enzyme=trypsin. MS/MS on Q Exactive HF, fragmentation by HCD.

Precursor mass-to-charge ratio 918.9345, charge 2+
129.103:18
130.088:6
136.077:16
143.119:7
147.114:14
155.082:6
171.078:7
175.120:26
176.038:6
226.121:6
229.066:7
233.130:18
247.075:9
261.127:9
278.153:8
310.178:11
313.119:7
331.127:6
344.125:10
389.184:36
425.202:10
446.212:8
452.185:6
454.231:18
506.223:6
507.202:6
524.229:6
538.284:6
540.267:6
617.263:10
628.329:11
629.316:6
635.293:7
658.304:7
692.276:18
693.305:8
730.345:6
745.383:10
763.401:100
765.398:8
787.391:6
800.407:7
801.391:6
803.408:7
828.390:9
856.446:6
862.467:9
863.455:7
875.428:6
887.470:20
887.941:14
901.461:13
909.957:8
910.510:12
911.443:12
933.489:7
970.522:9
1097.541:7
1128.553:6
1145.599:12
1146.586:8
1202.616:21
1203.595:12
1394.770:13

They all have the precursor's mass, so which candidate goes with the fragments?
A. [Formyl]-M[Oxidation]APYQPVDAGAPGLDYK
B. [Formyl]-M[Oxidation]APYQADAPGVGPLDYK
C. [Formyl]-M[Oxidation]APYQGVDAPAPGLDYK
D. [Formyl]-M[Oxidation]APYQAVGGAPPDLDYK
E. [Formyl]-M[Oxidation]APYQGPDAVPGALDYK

E, sequence [Formyl]-M[Oxidation]APYQGPDAVPGALDYK.

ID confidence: strong, 90%
Peaks accounted for: 147.114 -> y1+, 310.178 -> y2+, 425.202 -> y3+, 538.284 -> y4+, 763.401 -> y7+, 862.467 -> y8+, 933.489 -> y9+, 1145.599 -> y11+, 1202.616 -> y12+, 176.038 -> b1+, 247.075 -> b2+, 344.125 -> b3+, 692.276 -> b6+, 129.103 -> y1-H2O+, 130.088 -> y1-NH3+, 745.383 -> y7-H2O+, 1128.553 -> y11-NH3+, 787.391 -> y15-NH3++, 229.066 -> b2-H2O+, 226.121 -> internal-PGA, 389.184 -> internal-PYQ, 454.231 -> internal-PGALD, 136.077 -> imm Y